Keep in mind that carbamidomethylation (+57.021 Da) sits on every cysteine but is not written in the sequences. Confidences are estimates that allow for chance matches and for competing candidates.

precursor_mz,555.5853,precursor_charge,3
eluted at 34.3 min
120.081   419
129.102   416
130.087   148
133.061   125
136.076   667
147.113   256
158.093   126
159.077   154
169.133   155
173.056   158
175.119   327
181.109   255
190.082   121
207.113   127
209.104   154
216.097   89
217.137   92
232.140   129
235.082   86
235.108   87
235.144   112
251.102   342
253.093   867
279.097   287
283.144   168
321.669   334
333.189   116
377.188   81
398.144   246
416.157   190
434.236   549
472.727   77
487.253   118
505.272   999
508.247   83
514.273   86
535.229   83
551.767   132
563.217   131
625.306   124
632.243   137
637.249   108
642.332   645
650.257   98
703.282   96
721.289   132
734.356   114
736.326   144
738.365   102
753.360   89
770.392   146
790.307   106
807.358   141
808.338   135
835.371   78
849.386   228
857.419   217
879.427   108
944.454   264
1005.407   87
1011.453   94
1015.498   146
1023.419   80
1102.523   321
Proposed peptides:
- HDYFSASSQHATTGR | almost certain
Elemental formula: C70H101N23O25; Calculated mass: 1663.7339 Da; Bonds covered: 13 of 14
Explained peaks: 175.119 (y1+) | 232.140 (y2+) | 333.189 (y3+) | 434.236 (y4+) | 505.272 (y5+) | 642.332 (y6+) | 321.669 (y6++) | 770.392 (y7+) | 857.419 (y8+) | 944.454 (y9+) | 472.727 (y9++) | 1015.498 (y10+) | 508.247 (y10++) | 1102.523 (y11+) | 551.767 (y11++) | 625.306 (y12++) | 253.093 (b2+) | 416.157 (b3+) | 563.217 (b4+) | 650.257 (b5+) | 721.289 (b6+) | 808.338 (b7+) | 1023.419 (b9+) | 158.093 (y1-NH3+) | 753.360 (y7-NH3+) | 377.188 (y7-NH3++) | 235.082 (b2-H2O+) | 398.144 (b3-H2O+) | 632.243 (b5-H2O+) | 703.282 (b6-H2O+) | 790.307 (b7-H2O+) | 1005.407 (b9-H2O+) | 535.229 (a4+) | 159.077 (SA internal) | 181.109 (HA-CO internal) | 207.113 (FS-CO internal) | 209.104 (HA internal) | 216.097 (SQ internal) | 235.108 (FS internal) | 251.102 (DY-CO internal) | 279.097 (DY internal) | 120.081 (immonium F) | 136.076 (immonium Y)

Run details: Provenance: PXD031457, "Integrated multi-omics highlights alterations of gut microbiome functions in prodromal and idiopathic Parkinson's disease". Experimental condition: organism: human gut metagenome; material: feces. Proteolysis was carried out with trypsin. For these measurements the instrument was Q Exactive HF.